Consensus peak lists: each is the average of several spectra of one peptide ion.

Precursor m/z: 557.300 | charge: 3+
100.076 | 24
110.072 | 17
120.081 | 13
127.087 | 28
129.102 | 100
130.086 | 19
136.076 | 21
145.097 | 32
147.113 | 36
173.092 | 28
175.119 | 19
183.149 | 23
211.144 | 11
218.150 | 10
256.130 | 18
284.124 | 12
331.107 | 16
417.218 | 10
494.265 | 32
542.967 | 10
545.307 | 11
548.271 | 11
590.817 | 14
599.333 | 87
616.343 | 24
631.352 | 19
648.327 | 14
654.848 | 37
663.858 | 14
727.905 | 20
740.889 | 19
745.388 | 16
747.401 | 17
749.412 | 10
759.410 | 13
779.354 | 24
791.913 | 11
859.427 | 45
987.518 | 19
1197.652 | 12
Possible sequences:
* AT[+43.0058]KEPIKNEANNGLK [almost certain, 99%]
Chemical formula: C70H120N22O25; Theoretical neutral mass: 1668.8795 Da; Intensity explained: 57%; Stretches of unproven order: A1-T2, P5-I6, N11-L14
Peak identities:
100.076 | 24 (n/a)
110.072 | 17 (n/a)
120.081 | 13 (n/a)
127.087 | 28 (n/a)
129.102 | 100 (y(1)-H2O)
130.086 | 19 (y(1)-NH3)
136.076 | 21 (n/a)
145.097 | 32 (n/a)
147.113 | 36 (y(1))
173.092 | 28 (n/a)
175.119 | 19 (n/a)
183.149 | 23 (internal-PI-CO)
211.144 | 11 (internal-PI)
218.150 | 10 (n/a)
256.130 | 18 (n/a)
284.124 | 12 (n/a)
331.107 | 16 (n/a)
417.218 | 10 (n/a)
494.265 | 32 (y(9)++)
542.967 | 10 (n/a)
545.307 | 11 (y(5))
548.271 | 11 (n/a)
590.817 | 14 (y(11)-NH3++)
599.333 | 87 (y(11)++)
616.343 | 24 (y(6))
631.352 | 19 (n/a)
648.327 | 14 (n/a)
654.848 | 37 (y(12)-H2O++)
663.858 | 14 (y(12)++)
727.905 | 20 (y(13)++)
740.889 | 19 (n/a)
745.388 | 16 (y(7))
747.401 | 17 (n/a)
749.412 | 10 (n/a)
759.410 | 13 (n/a)
779.354 | 24 (n/a)
791.913 | 11 (n/a)
859.427 | 45 (y(8))
987.518 | 19 (y(9))
1197.652 | 12 (y(11))

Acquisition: The sample was prepared from Escherichia coli. The technique used to fragment the peptides was HCD.